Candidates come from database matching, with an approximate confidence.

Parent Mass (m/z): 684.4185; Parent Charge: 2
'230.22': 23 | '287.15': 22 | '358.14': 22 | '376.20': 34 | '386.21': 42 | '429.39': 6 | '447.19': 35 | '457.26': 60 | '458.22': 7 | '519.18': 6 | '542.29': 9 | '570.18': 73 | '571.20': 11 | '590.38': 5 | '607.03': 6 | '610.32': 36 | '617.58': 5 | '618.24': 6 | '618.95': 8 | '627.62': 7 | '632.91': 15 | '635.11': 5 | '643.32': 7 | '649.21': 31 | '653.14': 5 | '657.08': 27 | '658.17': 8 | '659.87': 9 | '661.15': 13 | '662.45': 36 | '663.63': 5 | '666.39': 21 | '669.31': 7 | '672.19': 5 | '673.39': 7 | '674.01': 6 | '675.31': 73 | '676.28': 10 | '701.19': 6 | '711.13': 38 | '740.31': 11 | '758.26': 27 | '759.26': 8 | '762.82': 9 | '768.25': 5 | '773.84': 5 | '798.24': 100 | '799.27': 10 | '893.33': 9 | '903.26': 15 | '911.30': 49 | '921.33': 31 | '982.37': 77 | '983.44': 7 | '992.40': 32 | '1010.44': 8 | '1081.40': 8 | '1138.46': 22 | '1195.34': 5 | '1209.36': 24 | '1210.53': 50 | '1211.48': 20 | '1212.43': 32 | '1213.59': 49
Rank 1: [TMT6plex]-GVAISTYAK[TMT6plex], 99%
Elemental formula: C57[13C]8H108N12[15N]2O17
Theoretical neutral mass: 1366.8226 Da
Mass error: -0.1 ppm
Order not fixed by the main ion series: none
Identified fragments: y5 at 798.24 | y7 at 982.37 | b4 at 570.18 | parent-H2O²⁺ at 675.31 | b3 at 457.26 | y6 at 911.30 | b2 at 386.21 | y4 at 711.13 | y3 at 610.32 | y2 at 447.19 | y1 at 376.20 | b8 at 992.40 | b7 at 921.33 | b5 at 657.08 | b6 at 758.26 | b1 at 287.15 | a2 or y1-H2O at 358.14 | b7-H2O at 903.26 | b6-H2O at 740.31 | b4 M+1 at 571.20 | y5 M+1 at 799.27 | a4 at 542.29 | y6-H2O or a7 at 893.33 | b5 M+1 at 658.17 | y8 at 1081.40 | b6 M+1 at 759.26 | y7 M+1 at 983.44 | b3 M+1 at 458.22

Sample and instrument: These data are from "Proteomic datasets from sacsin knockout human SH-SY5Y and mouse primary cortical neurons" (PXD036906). The biological material was derived from Mus musculus. The proteins were cleaved with trypsin. Fragmentation was done with CID. Fragment m/z values are accurate only to about 0.5.